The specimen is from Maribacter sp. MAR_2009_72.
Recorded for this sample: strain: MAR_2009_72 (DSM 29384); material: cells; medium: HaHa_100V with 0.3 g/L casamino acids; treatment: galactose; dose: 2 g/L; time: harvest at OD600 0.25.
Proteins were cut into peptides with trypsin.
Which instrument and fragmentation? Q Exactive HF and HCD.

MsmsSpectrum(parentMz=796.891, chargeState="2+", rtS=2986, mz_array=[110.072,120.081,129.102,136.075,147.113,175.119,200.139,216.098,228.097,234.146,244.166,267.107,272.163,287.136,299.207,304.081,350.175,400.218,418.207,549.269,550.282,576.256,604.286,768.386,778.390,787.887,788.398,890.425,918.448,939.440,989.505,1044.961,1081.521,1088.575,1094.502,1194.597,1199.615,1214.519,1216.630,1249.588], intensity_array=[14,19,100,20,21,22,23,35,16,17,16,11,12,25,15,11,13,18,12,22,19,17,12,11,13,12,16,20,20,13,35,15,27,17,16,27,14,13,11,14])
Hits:
* ASSMQVVNQVWESK [99%]
PTMs: none | Intensity explained: 38% | Backbone bonds with an ion: 7 of 13 | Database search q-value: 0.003 | Precursor neutral mass: 1591.767 Da | Peptide ends: one end was not made by the enzyme | Order not shown by the fragments: A1-M4, N8-V10, W11-E12
Ion assignments:
  129.10 y1-H2O
  147.11 y1
  228.10 b3-H2O
  234.15 y2
  549.27 y4
  604.29 b6
  787.89 precursor-H2O++
  890.43 y7
  989.51 y8
  1088.58 y9
  1199.62 y10-NH3
  1216.63 y10